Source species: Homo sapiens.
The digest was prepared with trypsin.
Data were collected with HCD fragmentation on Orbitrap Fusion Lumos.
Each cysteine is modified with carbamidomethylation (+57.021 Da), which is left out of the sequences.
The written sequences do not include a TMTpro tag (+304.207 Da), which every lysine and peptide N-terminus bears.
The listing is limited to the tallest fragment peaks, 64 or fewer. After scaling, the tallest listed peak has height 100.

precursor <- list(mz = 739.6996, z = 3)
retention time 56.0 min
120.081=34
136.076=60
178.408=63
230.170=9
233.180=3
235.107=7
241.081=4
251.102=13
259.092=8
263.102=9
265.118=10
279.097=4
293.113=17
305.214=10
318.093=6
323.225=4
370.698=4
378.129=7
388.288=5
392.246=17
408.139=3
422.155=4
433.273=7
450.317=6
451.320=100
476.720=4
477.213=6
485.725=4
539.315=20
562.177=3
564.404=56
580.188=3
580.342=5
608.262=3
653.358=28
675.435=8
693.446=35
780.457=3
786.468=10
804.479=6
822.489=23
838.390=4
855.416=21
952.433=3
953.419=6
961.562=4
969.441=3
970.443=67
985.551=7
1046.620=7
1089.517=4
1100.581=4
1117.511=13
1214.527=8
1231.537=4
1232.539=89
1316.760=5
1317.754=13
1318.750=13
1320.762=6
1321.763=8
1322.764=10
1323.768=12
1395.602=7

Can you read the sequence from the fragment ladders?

The precursor appears at m/z 739.6996 with charge 3+; its neutral mass is 2216.077 Da.

y series, read from the C-terminus, starting from water plus a proton (19.018):
y1 451.320: +432.302 = K(+304.21)
y2 564.404: +113.084 = L/I
y3 693.446: +129.042 = E
y4 822.489: +129.043 = E
y5 985.551: +163.062 = Y
y6 1100.581: +115.030 = D
Spacing between the final y ion and MH+: 1116.50 = unidentified residues

b series, N-terminal end first, starting from the mass of a proton (1.007):
b1 392.246: +391.239 = S with the terminal +304.21
b2 539.315: +147.069 = F
b3 653.358: +114.043 = N
b5 855.416: +202.058 = possibly A + M, or D + S (order not shown)
b6 970.443: +115.027 = D
b7 1117.511: +147.068 = F
b8 1232.539: +115.028 = D
b9 1395.602: +163.063 = Y

That gives SFN<gap 202.058>DFDYEELK; these steps do not settle the rest. Any L could be I.

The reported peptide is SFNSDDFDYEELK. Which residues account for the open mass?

Gap 202.058 -> SD (202.059)
Peptide mass: 2216.077 Da (calculated).

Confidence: very high
Interpreted peaks: 120.08 -> immonium F, 136.08 -> immonium Y, 235.11 -> int DF-CO, 241.08 -> int EE-H2O, 251.10 -> int DY-CO, 259.09 -> int EE, 263.10 -> int DF, 265.12 -> int YE-CO, 279.10 -> int DY, 293.11 -> int YE, 305.21 -> cleaved tag, 318.09 -> int SDD, 378.13 -> int DDF, 392.25 -> b1, 408.14 -> int DYE, 422.16 -> int YEE, 451.32 -> y1, 539.32 -> b2, 564.40 -> y2, 653.36 -> b3, 675.44 -> y3-H2O, 693.45 -> y3, 804.48 -> y4-H2O, 822.49 -> y4, 838.39 -> b5-NH3, 855.42 -> b5, 952.43 -> b6-H2O, 953.42 -> b6-NH3, 970.44 -> b6, 985.55 -> y5, 1089.52 -> a7, 1100.58 -> y6, 1117.51 -> b7, 1214.53 -> b8-H2O, 1232.54 -> b8, 1395.60 -> b9